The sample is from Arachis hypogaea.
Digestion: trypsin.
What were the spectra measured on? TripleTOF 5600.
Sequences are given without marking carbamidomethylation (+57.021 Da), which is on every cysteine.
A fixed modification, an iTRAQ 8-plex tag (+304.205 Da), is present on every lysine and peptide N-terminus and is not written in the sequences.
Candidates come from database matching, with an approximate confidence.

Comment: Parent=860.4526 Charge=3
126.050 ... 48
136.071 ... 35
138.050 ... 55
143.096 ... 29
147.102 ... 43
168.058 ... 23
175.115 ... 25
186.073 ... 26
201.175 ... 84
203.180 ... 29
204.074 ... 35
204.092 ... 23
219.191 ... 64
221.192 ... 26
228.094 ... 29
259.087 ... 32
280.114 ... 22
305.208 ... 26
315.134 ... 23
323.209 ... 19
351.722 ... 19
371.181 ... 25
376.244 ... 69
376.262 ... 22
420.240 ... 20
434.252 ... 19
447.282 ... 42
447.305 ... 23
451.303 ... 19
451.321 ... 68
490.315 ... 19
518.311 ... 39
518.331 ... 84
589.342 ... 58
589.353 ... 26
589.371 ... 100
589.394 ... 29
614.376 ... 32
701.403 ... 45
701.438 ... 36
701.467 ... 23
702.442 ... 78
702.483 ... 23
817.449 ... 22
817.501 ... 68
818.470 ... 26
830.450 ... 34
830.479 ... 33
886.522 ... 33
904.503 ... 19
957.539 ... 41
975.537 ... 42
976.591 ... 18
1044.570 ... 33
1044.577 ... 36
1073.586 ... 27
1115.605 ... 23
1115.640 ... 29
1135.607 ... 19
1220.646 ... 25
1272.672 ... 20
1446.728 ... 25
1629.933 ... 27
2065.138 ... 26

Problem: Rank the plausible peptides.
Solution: AAAALDSASASSEANQESYK
Conf.: 99%
Alternative assignments: none in contention

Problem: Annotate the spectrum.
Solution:
mz,ion
376.244,b1
447.282,b2
451.321,y1
518.331,b3
589.353,b4
614.376,y2
701.403,y3
702.442,b5
830.450,y4
904.503,b7
957.539,b8-18
975.537,b8
1044.570,b9-18
1115.605,b10-18
1220.646,b11
1446.728,y10

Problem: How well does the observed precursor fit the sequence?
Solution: Referenced to the computed m/z of 860.4397, the error is +15.0 ppm.